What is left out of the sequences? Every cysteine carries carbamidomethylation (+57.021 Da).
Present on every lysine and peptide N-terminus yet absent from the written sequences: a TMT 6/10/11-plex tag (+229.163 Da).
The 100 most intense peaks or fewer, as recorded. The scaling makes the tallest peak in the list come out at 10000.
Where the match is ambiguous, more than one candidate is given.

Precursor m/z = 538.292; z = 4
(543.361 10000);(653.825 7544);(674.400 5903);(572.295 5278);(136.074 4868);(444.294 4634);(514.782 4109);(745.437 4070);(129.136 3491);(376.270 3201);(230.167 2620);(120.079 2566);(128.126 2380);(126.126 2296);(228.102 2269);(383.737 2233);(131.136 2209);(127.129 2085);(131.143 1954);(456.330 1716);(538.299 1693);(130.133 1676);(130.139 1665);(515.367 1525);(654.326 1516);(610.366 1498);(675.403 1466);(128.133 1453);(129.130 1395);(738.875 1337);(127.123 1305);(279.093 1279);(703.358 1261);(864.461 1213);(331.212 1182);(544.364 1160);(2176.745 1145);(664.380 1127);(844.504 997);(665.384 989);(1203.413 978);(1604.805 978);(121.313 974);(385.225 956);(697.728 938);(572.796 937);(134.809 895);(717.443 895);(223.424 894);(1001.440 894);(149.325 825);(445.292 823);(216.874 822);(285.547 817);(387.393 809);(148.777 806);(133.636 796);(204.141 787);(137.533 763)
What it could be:
  TLVMAVYDFDRFSK | 0.99
Molecular formula: C94[13C]8H158N20[15N]2O26S
Share of listed intensity explained: 81%
Backbone bonds with an ion: 11 of 13
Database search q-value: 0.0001
Source protein: Synaptotagmin-1 (Syt1, P46096)
Protein positions: 223-236
Measured neutral mass: 2149.139 Da
Labelled peaks: [(376.270, "y1"), (610.366, "y3"), (383.737, "y4(2+)"), (514.782, "y6(2+)"), (572.295, "y7(2+)"), (653.825, "y8(2+)"), (703.358, "y9(2+)"), (738.875, "y10(2+)"), (331.212, "b1"), (444.294, "b2"), (543.361, "b3"), (674.400, "b4"), (745.437, "b5"), (844.504, "b6"), (445.292, "y2-18"), (864.461, "y5-17"), (515.367, "a3"), (717.443, "a5"), (279.093, "internal-YD"), (120.079, "imm(F)"), (136.074, "imm(Y)"), (230.167, "intact tag"), (126.126, "tag reporter"), (127.123, "tag reporter"), (127.129, "tag reporter"), (128.126, "tag reporter"), (128.133, "tag reporter"), (129.130, "tag reporter"), (129.136, "tag reporter"), (130.133, "tag reporter"), (130.139, "tag reporter"), (131.136, "tag reporter"), (131.143, "tag reporter"), (544.364, "b3+i"), (572.796, "y7(2+)+i"), (654.326, "y8(2+)+i"), (675.403, "b4+i")]

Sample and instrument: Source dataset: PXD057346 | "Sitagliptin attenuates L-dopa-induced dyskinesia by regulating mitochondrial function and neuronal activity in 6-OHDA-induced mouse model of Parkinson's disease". Source organism: Mus musculus. Sample details: run type: fraction series; material: striatum; mixed conditions: vehicle + L-dopa and sitagliptin + L-dopa; fraction: fraction 01. Protein cleavage by trypsin. Peptides were fragmented with HCD and the spectra were recorded on Orbitrap Exploris 240.